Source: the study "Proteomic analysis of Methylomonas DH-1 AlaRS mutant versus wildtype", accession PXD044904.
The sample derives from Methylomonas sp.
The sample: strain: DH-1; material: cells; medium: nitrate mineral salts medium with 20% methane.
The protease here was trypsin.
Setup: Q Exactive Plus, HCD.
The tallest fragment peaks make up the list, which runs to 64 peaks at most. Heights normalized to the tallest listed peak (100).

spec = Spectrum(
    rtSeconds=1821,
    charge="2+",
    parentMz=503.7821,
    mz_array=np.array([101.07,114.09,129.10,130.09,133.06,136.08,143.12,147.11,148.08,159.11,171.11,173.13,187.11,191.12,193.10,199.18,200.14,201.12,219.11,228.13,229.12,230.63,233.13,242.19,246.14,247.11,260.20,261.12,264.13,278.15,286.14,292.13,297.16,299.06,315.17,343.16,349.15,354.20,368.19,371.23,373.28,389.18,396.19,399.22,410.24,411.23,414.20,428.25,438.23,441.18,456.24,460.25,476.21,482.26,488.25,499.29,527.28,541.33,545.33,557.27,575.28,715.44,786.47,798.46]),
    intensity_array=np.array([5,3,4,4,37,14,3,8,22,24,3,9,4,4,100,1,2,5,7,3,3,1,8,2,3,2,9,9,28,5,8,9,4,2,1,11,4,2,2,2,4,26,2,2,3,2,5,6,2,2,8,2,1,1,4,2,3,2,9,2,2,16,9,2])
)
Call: [+57.0215]-YAGIGDIIK
Estimated confidence: 90%
Modifications: carbamidomethylation on the N-terminus
Intensity explained: 52%
Bonds covered: 7 of 8
Precursor neutral mass: 1005.550 Da
Residues whose order the peaks leave open: G5-D6
Peak assignments: 193.10 a1, 264.13 a2, 715.44 y7, 136.08 imm Y, 343.16 internal-GIGD, 292.13 b2, 545.33 y5, 260.20 y2, 786.47 y8, 147.11 y1, 286.14 internal-IGD, 201.12 internal-DI-CO, 349.15 b3, 373.28 y3, 129.10 y1-H2O, 130.09 y1-NH3, 171.11 internal-GI, 229.12 internal-DI, 143.12 internal-GI-CO, 228.13 internal-GIG, 242.19 y2-H2O, 399.22 internal-IGDI